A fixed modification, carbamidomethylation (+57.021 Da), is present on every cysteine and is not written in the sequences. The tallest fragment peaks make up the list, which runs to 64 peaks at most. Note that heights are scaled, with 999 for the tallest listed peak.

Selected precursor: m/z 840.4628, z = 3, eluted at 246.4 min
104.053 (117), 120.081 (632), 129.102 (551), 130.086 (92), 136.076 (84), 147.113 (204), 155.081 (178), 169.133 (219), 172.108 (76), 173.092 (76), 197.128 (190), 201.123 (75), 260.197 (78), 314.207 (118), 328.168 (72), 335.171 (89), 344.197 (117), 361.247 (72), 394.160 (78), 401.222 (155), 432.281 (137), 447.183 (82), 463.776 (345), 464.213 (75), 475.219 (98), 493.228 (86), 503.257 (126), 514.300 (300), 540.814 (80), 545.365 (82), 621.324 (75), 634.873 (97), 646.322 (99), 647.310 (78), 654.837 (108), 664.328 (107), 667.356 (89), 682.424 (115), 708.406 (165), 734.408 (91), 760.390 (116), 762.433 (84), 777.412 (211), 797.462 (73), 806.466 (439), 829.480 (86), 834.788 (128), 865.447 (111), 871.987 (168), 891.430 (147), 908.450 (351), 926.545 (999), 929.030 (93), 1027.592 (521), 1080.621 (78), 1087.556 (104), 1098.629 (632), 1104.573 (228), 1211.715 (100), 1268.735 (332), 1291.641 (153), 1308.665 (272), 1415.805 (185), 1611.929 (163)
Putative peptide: [Carbamyl]-KYETVIMPVFGIATPFHIATIK, 0.99
Bonds covered: 19 of 21; Taxon: Homo sapiens
Fragment assignments:
104.053 immonium M
120.081 immonium F
129.102 y1-H2O
130.086 y1-NH3
136.076 immonium Y
147.113 y1
155.081 int(AT-H2O)
169.133 int(PV-CO)
172.108 b1
173.092 int(AT)
197.128 int(PV)
201.123 int(TV)
260.197 y2
314.207 int(TVI)
328.168 int(MPV)
335.171 b2
344.197 int(VIM)
361.247 y3
394.160 int(YET)
432.281 y4
447.183 b3-NH3
463.776 y8++
464.213 b3
493.228 int(YETV)
503.257 b8++
514.300 y9++
540.814 y10-H2O++
545.365 y5
634.873 y12++
646.322 b5-H2O
647.310 b5-NH3
654.837 b11++
664.328 b5
667.356 int(PFHIAT)
682.424 y6
708.406 y13++
760.390 b6-NH3
777.412 b6
797.462 y15-H2O++
806.466 y15++
834.788 parent-NH3+++
871.987 y16++
891.430 b7-NH3
908.450 b7
926.545 y8
1027.592 y9
1080.621 y10-H2O
1087.556 b9-NH3
1098.629 y10
1104.573 b9
1211.715 y11
1268.735 y12
1291.641 b11-NH3
1308.665 b11
1415.805 y13
1611.929 y15

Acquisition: The sample under study is from Homo sapiens. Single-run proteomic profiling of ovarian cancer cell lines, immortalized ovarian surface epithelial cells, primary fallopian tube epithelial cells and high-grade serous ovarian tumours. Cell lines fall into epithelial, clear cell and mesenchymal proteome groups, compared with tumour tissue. Conditions of this sample: material: cell line; strain: 59M. Digestion: trypsin. Fragmentation method: HCD.